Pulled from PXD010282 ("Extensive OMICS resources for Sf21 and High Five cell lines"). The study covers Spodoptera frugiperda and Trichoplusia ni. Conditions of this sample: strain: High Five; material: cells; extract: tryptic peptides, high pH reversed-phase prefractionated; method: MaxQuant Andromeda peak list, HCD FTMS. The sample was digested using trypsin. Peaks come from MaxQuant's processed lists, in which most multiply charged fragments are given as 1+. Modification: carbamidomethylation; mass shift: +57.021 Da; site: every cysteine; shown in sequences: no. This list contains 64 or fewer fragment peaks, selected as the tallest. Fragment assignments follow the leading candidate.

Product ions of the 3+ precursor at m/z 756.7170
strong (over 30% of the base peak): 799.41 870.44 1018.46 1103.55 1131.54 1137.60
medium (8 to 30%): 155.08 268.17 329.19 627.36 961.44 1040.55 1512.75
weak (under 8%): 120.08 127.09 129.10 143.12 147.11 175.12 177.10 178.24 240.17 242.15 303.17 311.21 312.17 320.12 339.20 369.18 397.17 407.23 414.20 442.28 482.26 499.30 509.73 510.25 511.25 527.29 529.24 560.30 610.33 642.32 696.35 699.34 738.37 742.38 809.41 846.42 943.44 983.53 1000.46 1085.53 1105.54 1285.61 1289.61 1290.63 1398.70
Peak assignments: 120.08 F immonium; 127.09 PG-CO internal; 155.08 PG internal; 175.12 y1; 242.15 GLA internal; 268.17 GLP internal; 312.17 y3-NH3; 320.12 GFD internal; 329.19 y3; 339.20 PGLA internal; 414.20 DQGL internal; 442.28 y4; 499.30 y5; 509.73 b10^2; 511.25 PGLAGD internal; 529.24 b5; 560.30 y12-H2O^2; 610.33 y6-NH3; 627.36 y6; 642.32 b6; 699.34 b7; 742.38 y7; 799.41 y8; 846.42 b8; 870.44 y9; 943.44 b9-H2O; 961.44 b9; 983.53 y10; 1000.46 b10-H2O; 1018.46 b10; 1040.55 y11; 1103.55 a11; 1131.54 b11; 1137.60 y12; 1285.61 b13; 1398.70 b14
Call: GERGELGFDGLPGLAGDQGLPGR [near certain]
PTMs: none; Formula: C97H154N30O33; Share of listed intensity explained: 90%; Bond coverage: 17 of 22; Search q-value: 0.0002; Protein: Collagen alpha-1(IV) chain (LOC113501211, A0A7E5WD26); Protein's organism: Trichoplusia ni; Neutral mass: 2267.129 Da; Order not shown by the fragments: G1-E5, P21-G22